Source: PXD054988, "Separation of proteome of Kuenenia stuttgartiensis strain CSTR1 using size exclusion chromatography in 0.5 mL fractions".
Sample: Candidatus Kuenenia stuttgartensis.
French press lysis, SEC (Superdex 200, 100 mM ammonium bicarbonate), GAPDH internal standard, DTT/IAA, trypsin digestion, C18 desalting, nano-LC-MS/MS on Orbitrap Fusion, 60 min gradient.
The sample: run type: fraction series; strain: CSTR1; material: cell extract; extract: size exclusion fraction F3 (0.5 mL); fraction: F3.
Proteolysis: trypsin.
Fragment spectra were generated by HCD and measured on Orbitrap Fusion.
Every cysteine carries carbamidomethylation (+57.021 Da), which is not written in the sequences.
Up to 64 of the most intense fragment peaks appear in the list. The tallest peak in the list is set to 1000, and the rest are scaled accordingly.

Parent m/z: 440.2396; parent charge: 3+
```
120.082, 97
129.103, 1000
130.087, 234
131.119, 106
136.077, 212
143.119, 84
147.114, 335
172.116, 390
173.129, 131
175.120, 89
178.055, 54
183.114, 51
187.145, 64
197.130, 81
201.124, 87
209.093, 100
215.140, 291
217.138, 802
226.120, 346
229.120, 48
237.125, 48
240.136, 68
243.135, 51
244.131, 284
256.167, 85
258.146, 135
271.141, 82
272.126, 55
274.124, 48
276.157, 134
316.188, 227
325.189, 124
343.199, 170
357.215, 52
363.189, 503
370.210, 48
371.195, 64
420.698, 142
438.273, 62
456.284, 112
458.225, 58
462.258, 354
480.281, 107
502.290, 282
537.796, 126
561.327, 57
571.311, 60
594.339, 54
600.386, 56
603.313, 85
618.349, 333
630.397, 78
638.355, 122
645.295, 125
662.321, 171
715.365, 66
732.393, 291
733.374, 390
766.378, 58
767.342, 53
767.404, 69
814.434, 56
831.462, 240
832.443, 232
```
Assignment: MIDKVNGVVSEK
Certainty: secure, 99%
PTMs: none
Chemical formula: C56H99N15O19S
Explained intensity: 51%
Bonds covered: 11 of 11
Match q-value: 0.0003
Protein: Uncharacterized protein (KsCSTR_12520, Q1Q0G1)
Residues: 8-19
Species: Kuenenia stuttgartiensis
Neutral mass: 1317.697 Da
Peptide ends: one end was not made by the enzyme
Fragment annotation:
ion	m/z
y1-H2O	129.103
a2	217.138
y3	363.189
y4	462.258
y1	147.114
y6	618.349
y7	732.393
y8	831.462
y1-NH3	130.087
internal DKV	343.199
y2-H2O	258.146
y2	276.157
y10²⁺	537.796
internal IDKV	456.284
y9²⁺	480.281
internal GVV	256.167
internal VNG	271.141
y7-NH3	715.365
y5	561.327
y8-NH3	814.434
y11²⁺	594.339
internal IDK	357.215
internal VNGV	370.210